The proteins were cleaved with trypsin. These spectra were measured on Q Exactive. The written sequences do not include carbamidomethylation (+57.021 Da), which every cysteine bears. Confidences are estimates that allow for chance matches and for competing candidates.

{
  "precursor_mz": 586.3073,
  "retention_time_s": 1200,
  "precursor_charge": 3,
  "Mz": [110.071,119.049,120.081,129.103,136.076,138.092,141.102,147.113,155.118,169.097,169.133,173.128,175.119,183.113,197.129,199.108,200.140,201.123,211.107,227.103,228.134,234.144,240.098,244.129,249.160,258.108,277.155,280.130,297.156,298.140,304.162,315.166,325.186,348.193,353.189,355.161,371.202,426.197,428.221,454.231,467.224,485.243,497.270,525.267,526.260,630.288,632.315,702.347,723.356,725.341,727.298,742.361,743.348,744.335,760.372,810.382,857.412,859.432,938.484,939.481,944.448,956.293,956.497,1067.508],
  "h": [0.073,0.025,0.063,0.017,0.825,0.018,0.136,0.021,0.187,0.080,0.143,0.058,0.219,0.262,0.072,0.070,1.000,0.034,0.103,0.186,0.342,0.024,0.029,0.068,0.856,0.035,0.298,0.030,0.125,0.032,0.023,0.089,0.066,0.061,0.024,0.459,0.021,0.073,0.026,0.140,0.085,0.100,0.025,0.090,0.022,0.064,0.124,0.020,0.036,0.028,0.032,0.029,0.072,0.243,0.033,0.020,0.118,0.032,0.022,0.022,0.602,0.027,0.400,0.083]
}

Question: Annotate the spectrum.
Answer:
147.113  y1 +K
234.144  y2 +S
371.202  y3 +H
428.221  y4 +G
485.243  y5 +G
632.315  y6 +F
760.372  y7 +Q
859.432  y8 +V
956.497  y9 +P
277.155  b2 +YI
348.193  b3 +A
702.347  b6 +PEQ
129.103  y1-H2O
353.189  y3-H2O
742.361  y7-H2O
743.348  y7-NH3
938.484  y9-H2O
939.481  y9-NH3
249.160  a2
280.130  internal APE-H2O
298.140  internal APE
325.186  internal QVP
355.161  internal PEQ
426.197  internal APEQ
454.231  internal PEQV
110.071  immonium H
120.081  immonium F
136.076  immonium Y

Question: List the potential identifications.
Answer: YIAPEQVPVQFGGHSK
Estimated confidence: 99%